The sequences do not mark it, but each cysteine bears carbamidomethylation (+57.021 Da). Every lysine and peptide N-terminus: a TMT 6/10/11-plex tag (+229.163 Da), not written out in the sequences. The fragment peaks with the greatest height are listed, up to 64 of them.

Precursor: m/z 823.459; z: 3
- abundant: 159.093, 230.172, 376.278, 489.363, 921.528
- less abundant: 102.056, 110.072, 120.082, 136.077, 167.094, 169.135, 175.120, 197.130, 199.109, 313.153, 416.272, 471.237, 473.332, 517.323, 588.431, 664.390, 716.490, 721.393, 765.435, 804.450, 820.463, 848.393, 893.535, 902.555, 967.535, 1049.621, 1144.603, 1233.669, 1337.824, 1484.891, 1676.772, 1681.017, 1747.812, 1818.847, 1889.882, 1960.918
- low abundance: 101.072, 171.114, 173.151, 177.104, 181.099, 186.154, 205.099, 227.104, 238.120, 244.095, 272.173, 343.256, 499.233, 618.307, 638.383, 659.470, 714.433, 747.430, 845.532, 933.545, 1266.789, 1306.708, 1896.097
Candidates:
1. SVTFTGVPTGGWFGEGAVLK	99%
Bonds covered: 14 of 19 | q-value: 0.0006 | Protein's organism: Cupriavidus necator | Neutral mass: 2467.355 Da
Fragment annotation: 921.528 b_7; 230.172 intact tag; 376.278 y_1; 489.363 y_2; 159.093 Imm-W; 120.082 Imm-F; 902.555 y_7; 716.490 y_5; 588.431 y_3; 893.535 a_7; 967.535 y_17-H2O++; 765.435 b_5; 169.135 int. VP-CO; 313.153 int. PTGG; 1049.621 y_8; 197.130 int. VP; 664.390 b_4; 1233.669 b_11; 517.323 b_3; 199.109 int. PT; 804.450 b_6-H2O; 102.056 Imm-E; 416.272 b_2; 244.095 int. GEG; 659.470 y_4; 171.114 int. AV; 499.233 int. PTGGW; 177.104 int. FG-CO; 845.532 y_6; 205.099 int. FG; 181.099 int. PT-H2O; 747.430 b_5-H2O

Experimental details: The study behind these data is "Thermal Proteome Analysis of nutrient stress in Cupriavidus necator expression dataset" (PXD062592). Origin (species): Cupriavidus necator H16. Experimental condition: strain: H16; material: cells. The protein sample was treated with trypsin for digestion. For these measurements the instrument was Q Exactive. Fragments with a clear isotope pattern were recalculated as singly charged ions.